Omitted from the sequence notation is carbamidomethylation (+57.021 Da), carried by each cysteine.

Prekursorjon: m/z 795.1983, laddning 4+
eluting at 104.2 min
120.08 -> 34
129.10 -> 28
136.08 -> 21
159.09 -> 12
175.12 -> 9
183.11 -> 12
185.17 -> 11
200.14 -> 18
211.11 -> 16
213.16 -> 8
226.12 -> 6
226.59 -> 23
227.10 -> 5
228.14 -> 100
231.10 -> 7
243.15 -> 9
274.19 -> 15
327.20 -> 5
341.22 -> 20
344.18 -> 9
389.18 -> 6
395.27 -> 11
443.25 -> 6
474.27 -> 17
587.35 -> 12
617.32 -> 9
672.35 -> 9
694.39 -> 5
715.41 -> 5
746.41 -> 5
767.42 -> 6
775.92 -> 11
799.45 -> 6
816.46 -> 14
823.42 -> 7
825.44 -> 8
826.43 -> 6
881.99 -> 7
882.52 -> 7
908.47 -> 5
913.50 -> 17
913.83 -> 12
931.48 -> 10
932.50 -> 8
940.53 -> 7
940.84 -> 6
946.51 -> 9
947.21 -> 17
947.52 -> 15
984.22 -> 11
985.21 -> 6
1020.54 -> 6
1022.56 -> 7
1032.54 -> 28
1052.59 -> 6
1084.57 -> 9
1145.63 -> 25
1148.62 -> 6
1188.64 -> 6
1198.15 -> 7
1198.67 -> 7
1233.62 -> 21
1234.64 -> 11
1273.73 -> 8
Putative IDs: {"INIVTEIVKEFELVYNKLTDTQLAEVR": 0.99}
Elemental formula: C144H237N35O45; Theoretical neutral mass: 3176.7333 Da; Precursor mass error: +9.7 ppm; Intensity explained: 63%; Taxon: Arabidopsis thaliana
Annotated peaks: 228.14: b2, 120.08: imm(F), 1032.54: y9, 1145.63: y10, 136.08: imm(Y), 341.22: b3, 200.14: a2, 474.27: y4, 913.50: y23³⁺, 211.11: b2-NH3, 274.19: y2, 816.46: y7, 587.35: y5, 984.22: y25³⁺, 775.92: y13²⁺, 185.17: int(IV-CO), 931.48: y8, 243.15: int(NK), 946.51: y16²⁺, 344.18: int(TEI), 175.12: y1, 1084.57: y18²⁺, 213.16: int(IV), 825.44: y14²⁺, 1273.73: y11, 881.99: y15²⁺, 231.10: int(TE), 1198.15: y20²⁺, 443.25: int(IVTE), 1148.62: y19²⁺, 715.41: y6, 694.39: y12²⁺, 327.20: int(NIV)

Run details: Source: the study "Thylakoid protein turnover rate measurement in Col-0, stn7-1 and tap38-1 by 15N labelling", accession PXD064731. The analysed material came from Arabidopsis thaliana. Experimental condition: strain: Col-0; genotype: wild type; treatment: 15N metabolic labelling. enzyme=trypsin. Spectra from Orbitrap Exploris 240, fragmentation method HCD.